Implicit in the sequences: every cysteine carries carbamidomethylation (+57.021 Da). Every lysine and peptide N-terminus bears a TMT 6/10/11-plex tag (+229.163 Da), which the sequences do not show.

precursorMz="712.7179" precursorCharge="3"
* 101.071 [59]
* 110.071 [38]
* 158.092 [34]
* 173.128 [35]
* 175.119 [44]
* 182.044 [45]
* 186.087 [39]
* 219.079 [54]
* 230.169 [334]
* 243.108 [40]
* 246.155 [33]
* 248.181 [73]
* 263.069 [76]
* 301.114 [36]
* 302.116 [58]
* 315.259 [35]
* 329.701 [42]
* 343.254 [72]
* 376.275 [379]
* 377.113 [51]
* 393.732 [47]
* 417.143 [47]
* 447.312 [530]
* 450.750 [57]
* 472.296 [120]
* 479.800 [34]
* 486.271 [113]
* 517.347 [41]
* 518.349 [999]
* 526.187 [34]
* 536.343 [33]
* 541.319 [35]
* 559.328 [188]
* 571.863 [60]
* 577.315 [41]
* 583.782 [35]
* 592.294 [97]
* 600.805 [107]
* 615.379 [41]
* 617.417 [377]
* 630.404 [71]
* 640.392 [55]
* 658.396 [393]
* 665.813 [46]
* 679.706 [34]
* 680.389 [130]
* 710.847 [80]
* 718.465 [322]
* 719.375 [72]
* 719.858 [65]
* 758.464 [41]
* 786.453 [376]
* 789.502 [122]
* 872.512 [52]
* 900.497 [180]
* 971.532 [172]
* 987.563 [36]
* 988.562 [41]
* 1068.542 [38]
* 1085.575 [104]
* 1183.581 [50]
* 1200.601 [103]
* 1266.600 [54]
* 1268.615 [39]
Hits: {"LESVQNANDM[+15.9949]ATVAAK": "99%"}
Modified residues: oxidation on M10
Calculated monoisotopic mass: 2135.1298 Da
Precursor neutral mass: 2135.132 Da
Matched peaks:
101.071,immonium Q
158.092,internal-NA-CO
186.087,internal-NA
219.079,internal-M[+15.9949]A
230.169,intact tag
243.108,internal-QN
263.069,internal-DM[+15.9949]
301.114,internal-AND
315.259,a1
343.254,b1
376.275,y1
377.113,internal-NDM[+15.9949]
447.312,y2
472.296,b2
518.349,y3
541.319,b3-H2O
559.328,b3
617.417,y4
630.404,a4
658.396,b4
718.465,y5
758.464,a5
786.453,b5
789.502,y6
900.497,b6
971.532,b7
987.563,y8-CH4SO
988.562,y8-CH4SO 13C
1068.542,b8-NH3
1085.575,b8
1183.581,b9-NH3
1200.601,b9

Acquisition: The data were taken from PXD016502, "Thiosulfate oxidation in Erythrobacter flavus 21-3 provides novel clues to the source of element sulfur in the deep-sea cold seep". Sample source (organism): Qipengyuania flava. Sample details: strain: 21-3; genome: CP032228; material: cells; genotype: wild type; medium: 2216E marine broth in artificial seawater. The digest was prepared with trypsin. Instrument and fragmentation method: Q Exactive Plus, HCD.